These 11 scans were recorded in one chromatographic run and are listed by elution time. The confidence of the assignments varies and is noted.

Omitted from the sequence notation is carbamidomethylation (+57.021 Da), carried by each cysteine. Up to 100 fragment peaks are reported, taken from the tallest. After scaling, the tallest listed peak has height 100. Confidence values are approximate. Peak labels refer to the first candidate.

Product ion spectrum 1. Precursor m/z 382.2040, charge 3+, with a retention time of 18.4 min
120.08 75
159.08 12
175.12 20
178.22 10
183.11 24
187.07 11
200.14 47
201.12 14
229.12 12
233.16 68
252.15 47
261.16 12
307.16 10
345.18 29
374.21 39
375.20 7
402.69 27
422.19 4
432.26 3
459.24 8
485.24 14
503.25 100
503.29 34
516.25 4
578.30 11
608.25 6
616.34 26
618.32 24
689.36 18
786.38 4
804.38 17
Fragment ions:
y(3) +REK: 432.26
y(4) +A: 503.29
y(4)++: 252.15
y(5) +D: 618.32
y(6) +A: 689.36
y(6)++: 345.18
y(7) +D: 804.38
y(7)++: 402.69
y(8)++ +L: 459.24
y(7)-H2O: 786.38
a(2): 200.14
First choice: NLLDADAREK (99%)
PTMs: none
Elemental formula: C47H81N15O18
Monoisotopic mass: 1143.5884 Da
Bonds covered: 6 of 9

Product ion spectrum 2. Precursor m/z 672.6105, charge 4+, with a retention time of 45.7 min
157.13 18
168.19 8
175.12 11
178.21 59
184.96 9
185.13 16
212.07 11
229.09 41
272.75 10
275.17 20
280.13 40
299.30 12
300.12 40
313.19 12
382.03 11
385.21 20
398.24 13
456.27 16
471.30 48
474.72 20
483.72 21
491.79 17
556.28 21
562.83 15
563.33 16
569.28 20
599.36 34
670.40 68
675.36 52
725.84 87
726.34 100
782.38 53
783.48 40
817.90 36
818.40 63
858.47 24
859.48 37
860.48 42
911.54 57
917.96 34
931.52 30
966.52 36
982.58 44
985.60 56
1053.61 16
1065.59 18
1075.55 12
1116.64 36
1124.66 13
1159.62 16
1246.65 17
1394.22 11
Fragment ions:
y(1) +R: 175.12
y(4) +PAK: 471.30
y(5) +Q: 599.36
y(6) +A: 670.40
y(7) +L: 783.48
y(9) +GA: 911.54
y(9)++: 456.27
y(10) +A: 982.58
y(10)++: 491.79
y(11) +A: 1053.61
y(12) +A: 1124.66
y(12)++: 562.83
b(2) +AL: 185.13
b(5) +SHF: 556.28
b(9)++: 483.72
b(14)++: 725.84
b(15)++ +L: 782.38
b(16)++ +A: 817.90
b(17)+++ +A: 569.28
b(9)-H2O++: 474.72
a(2): 157.13
LAQ internal: 313.19
y(12)++ isotope: 563.33
b(14)++ isotope: 726.34
b(16)++ isotope: 818.40
First choice: ALSHFGEHSAGWVALAAAGALAQPAKR (99%)
PTMs: none
Elemental formula: C121H187N37O33
Monoisotopic mass: 2686.4092 Da
Bonds covered: 13 of 26
Source protein: Decaprenylphosphoryl-5-phosphoribose phosphatase (MSMEG_6402, A0R627)
Residues: 31-57
Protein's organism: Mycolicibacterium smegmatis

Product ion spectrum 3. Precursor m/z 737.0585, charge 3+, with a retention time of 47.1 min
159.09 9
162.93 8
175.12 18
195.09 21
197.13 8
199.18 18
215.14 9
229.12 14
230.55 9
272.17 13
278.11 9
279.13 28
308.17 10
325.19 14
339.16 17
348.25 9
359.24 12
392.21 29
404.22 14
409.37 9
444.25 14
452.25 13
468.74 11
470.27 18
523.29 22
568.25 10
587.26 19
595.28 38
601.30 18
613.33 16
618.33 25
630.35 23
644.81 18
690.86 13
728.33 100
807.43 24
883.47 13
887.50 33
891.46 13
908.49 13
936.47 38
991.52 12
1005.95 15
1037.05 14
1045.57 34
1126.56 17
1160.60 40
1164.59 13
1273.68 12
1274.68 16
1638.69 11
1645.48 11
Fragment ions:
y(4): 618.33
y(7) +GVL: 887.50
y(7)++: 444.25
y(9) +GT: 1045.57
y(9)++: 523.29
y(10) +D: 1160.60
y(11) +I: 1273.68
b(2) +HG: 195.09
b(3) +I: 308.17
b(6) +SAE: 595.28
b(8) +IV: 807.43
b(8)++: 404.22
b(9) +E: 936.47
b(9)++: 468.74
b(11) +ID: 1164.59
y(4)-NH3: 601.30
imm(W): 159.09
y(11) isotope: 1274.68
First choice: HGISAEIVEIDGTGVLWRKE (90%)
PTMs: none
Elemental formula: C98H157N27O31
Monoisotopic mass: 2208.1539 Da
Bonds covered: 9 of 19

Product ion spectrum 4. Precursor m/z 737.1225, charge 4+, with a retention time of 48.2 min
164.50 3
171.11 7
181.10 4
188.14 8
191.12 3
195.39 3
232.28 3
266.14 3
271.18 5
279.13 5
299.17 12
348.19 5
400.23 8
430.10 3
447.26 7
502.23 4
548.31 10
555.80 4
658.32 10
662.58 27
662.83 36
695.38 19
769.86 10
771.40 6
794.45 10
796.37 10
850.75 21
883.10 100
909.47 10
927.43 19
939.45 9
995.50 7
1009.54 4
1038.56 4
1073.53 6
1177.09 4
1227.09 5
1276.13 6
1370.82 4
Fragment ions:
y(4): 447.26
y(5) +T: 548.31
y(6) +F: 695.38
y(6)++: 348.19
y(7) +V: 794.45
y(8) +D: 909.47
y(14)++: 796.37
y(18)++: 995.50
y(20)++ +GV: 1073.53
y(23)++ +SGY: 1227.09
y(24)+++ +P: 850.75
y(25)+++ +P: 883.10
y(25)++++: 662.58
b(2) +LG: 171.11
b(3) +Q: 299.17
b(10)-NH3: 939.45
a(3): 271.18
PPSGY internal: 502.23
y(25)++++ isotope: 662.83
First choice: LGQPPSGYGVLLATHDDDTVDVFTSGRK (90%)
PTMs: none
Elemental formula: C129H201N35O44
Monoisotopic mass: 2944.4567 Da
Bonds covered: 12 of 27
Source protein: Proteasome-associated ATPase (mpa, A0QZ54)
Residues: 98-125
Protein's organism: Mycolicibacterium smegmatis

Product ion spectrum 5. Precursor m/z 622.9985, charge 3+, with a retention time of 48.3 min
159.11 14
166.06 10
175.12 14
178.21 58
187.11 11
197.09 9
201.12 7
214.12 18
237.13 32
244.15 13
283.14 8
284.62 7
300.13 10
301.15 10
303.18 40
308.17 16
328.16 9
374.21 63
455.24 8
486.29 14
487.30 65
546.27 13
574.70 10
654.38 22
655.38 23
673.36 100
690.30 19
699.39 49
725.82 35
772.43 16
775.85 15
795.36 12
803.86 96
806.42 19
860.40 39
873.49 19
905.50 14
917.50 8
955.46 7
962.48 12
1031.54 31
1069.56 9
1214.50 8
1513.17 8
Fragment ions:
y(1) +R: 175.12
y(6): 806.42
y(7) +V: 905.50
b(8): 962.48
First choice: VRNAMVQYVAYHLFR (60%) / anything else (40%)
Probably co-isolated: VHAFSNDALGDHDAVGLVGELAAGR (4+, m/z 623.56): b(2) 237.13, y(3) 303.18, b(3) 308.17, y(4) 374.21, b(4) 455.24, y(5) 487.30, y(7) 673.36, y(8) 772.43

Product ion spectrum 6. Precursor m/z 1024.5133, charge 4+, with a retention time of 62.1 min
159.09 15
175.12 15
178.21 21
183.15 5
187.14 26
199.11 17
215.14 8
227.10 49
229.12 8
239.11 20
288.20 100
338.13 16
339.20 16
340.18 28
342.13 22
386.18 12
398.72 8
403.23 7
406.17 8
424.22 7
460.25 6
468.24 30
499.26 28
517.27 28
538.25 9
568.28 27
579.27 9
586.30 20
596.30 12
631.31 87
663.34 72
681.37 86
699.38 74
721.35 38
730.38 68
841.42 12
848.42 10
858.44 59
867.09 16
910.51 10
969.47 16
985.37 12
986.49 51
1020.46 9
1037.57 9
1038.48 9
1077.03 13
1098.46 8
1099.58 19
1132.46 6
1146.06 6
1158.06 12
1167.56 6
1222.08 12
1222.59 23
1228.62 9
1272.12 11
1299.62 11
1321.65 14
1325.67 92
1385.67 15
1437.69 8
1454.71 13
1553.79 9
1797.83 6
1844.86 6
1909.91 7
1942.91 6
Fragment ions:
y(1) +R: 175.12
y(2) +I: 288.20
y(3) +D: 403.23
y(4) +G: 460.25
y(5) +G: 517.27
y(6) +N: 631.31
y(7) +V: 730.38
y(8) +Q: 858.44
y(9) +Q: 986.49
y(10) +L: 1099.58
y(11) +E: 1228.62
y(12) +P: 1325.67
y(12)++: 663.34
y(13) +E: 1454.71
y(14) +V: 1553.79
b(2) +HT: 239.11
b(3) +F: 386.18
b(4) +I: 499.26
b(5) +S: 586.30
b(6) +I: 699.38
b(7)++ +P: 398.72
b(9) +LQ: 1037.57
b(17): 1909.91
b(20)++ +KNY: 1158.06
b(21)++ +Q: 1222.08
b(24)++ +VVE: 1385.67
y(8)-NH3: 841.42
y(9)-NH3: 969.47
y(13)-NH3: 1437.69
b(5)-H2O: 568.28
b(6)-H2O: 681.37
EP-CO internal: 199.11
EP internal: 227.10
VE internal: 229.12
PLQ internal: 339.20
PEL internal: 340.18
NYQ internal: 406.17
PELQ internal: 468.24
PELQQ internal: 596.30
b(21)++ isotope: 1222.59
First choice: HTFISIPLQGDDDDEILKNYQVVEPELQQVNGGDIR (99%)
PTMs: none
Elemental formula: C179H280N48O62
Monoisotopic mass: 4094.0233 Da
Bonds covered: 24 of 35
Source protein: Trehalose monomycolate exporter MmpL3 (mmpL3, A0QP27)
Residues: 132-167
Protein's organism: Mycolicibacterium smegmatis

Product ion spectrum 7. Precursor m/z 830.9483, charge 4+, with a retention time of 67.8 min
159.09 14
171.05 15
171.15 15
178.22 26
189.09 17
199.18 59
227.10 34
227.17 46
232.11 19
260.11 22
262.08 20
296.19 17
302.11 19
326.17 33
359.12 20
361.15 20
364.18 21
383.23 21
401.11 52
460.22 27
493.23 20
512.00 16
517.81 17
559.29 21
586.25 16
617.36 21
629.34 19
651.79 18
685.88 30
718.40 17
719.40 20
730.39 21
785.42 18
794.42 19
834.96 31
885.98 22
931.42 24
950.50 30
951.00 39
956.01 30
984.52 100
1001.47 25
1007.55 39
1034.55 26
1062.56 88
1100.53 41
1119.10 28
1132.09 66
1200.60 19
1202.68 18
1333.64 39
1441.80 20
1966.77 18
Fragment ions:
y(12)++: 629.34
y(13)++ +L: 685.88
y(14) +A: 1441.80
y(16)++ +QV: 834.96
y(19)++ +NGA: 956.01
y(20)++ +G: 984.52
y(22)++ +GV: 1062.56
y(23)++ +L: 1119.10
b(2) +ST: 189.09
PTLA internal: 383.23
imm(W): 159.09
First choice: STWDVPTLALLGVGNGAQVALAYAGAHPTKVSR (90%)
PTMs: none
Elemental formula: C149H238N42O44
Monoisotopic mass: 3319.7677 Da
Bonds covered: 9 of 32

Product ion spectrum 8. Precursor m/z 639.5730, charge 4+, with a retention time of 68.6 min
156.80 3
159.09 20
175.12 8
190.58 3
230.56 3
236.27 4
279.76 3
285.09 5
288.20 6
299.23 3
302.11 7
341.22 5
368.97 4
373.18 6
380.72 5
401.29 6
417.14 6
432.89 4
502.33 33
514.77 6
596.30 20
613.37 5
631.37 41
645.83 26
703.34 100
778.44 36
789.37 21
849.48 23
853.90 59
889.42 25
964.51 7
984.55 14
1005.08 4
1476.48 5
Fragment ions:
y(1) +R: 175.12
y(2) +L: 288.20
y(3) +L: 401.29
y(4) +T: 502.33
y(5) +E: 631.37
y(6) +F: 778.44
y(7) +A: 849.48
y(8) +D: 964.51
b(3) +RTD: 373.18
b(9)++: 514.77
b(10)++ +Y: 596.30
b(11)++ +V: 645.83
b(12)++ +D: 703.34
b(14)++ +WD: 853.90
b(15)++ +A: 889.42
y(5)-H2O: 613.37
y(6)-H2O++: 380.72
DW internal: 302.11
DWD internal: 417.14
imm(W): 159.09
First choice: RTDRLPMSAYVDWDAFETLLR (99%)
PTMs: none
Elemental formula: C114H175N31O34S
Monoisotopic mass: 2554.2638 Da
Bonds covered: 13 of 20
Source protein: NAD(P)H nitroreductase acg (MSMEI_5108, I7G751)
Residues: 121-141
Protein's organism: Mycolicibacterium smegmatis

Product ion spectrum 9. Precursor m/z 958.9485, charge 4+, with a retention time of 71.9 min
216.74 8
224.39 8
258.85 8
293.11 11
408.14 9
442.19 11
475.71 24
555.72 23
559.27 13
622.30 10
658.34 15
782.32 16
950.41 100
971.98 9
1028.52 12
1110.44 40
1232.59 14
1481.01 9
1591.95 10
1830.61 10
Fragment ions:
y(5): 622.30
y(6) +C: 782.32
y(8) +PA: 950.41
y(8)++: 475.71
y(9) +C: 1110.44
y(9)++: 555.72
b(6): 559.27
b(7) +V: 658.34
b(20)++: 971.98
b(21)++ +L: 1028.52
b(5)-H2O: 442.19
YE internal: 293.11
YED internal: 408.14
First choice: VASSDVVTDEGSSDPKVVLGLYEDFLCPACGNFER (60%) / anything else (40%)

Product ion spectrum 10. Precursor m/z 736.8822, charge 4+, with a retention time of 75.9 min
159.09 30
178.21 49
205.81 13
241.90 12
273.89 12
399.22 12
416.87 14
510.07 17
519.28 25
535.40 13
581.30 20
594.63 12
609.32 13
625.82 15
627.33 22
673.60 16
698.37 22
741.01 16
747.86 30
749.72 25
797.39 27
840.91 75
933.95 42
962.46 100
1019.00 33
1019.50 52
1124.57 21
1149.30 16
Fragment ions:
y(5): 581.30
y(11)++: 625.82
y(13)++ +ED: 747.86
y(14)++ +V: 797.39
y(15)++ +S: 840.91
y(16)++ +W: 933.95
y(17)++ +G: 962.46
y(18)++ +L: 1019.00
y(20)+++ +PI: 749.72
b(6): 627.33
b(7) +A: 698.37
b(6)-H2O: 609.32
VAEV internal: 399.22
imm(W): 159.09
y(18)++ isotope: 1019.50
First choice: EVAEVVAPILGWSVEDVDREVATYAAR (90%)
PTMs: none
Elemental formula: C131H206N34O43
Monoisotopic mass: 2943.4978 Da
Bonds covered: 10 of 26
Source protein: Glycerol-3-phosphate dehydrogenase (MSMEG_1736, A0QT70)
Residues: 518-544
Protein's organism: Mycolicibacterium smegmatis

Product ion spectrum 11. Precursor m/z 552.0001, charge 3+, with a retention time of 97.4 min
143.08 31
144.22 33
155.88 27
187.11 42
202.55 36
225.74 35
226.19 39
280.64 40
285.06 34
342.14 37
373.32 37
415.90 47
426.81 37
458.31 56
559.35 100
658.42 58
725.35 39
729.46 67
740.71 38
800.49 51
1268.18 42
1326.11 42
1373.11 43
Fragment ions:
y(4): 458.31
y(5) +T: 559.35
y(6) +V: 658.42
y(7) +A: 729.46
y(8) +A: 800.49
b(2) +VS: 187.11
First choice: VSGVVDLIAAAVTVALR (90%)
PTMs: none
Elemental formula: C74H132N20O22
Monoisotopic mass: 1652.9825 Da
Bonds covered: 6 of 16
Source protein: Cobalt transport protein (MSMEI_4359, I7GDI5)
Residues: 205-221
Protein's organism: Mycolicibacterium smegmatis

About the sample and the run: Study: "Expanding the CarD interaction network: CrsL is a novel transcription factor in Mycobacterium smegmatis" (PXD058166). The sample comes from Mycolicibacterium smegmatis. Experimental condition: material: cells; genotype: ApeB-FLAG; treatment: anhydrotetracycline induction; dose: 10 ng/mL anhydrotetracycline; time: stationary phase (24 h); medium: Middlebrook 7H9 with 0.2% glycerol and 0.05% Tween 80; extract: anti-FLAG immunoprecipitation eluate. Enzymatic digestion was performed using trypsin. Spectra from Orbitrap Fusion Lumos, fragmentation method HCD.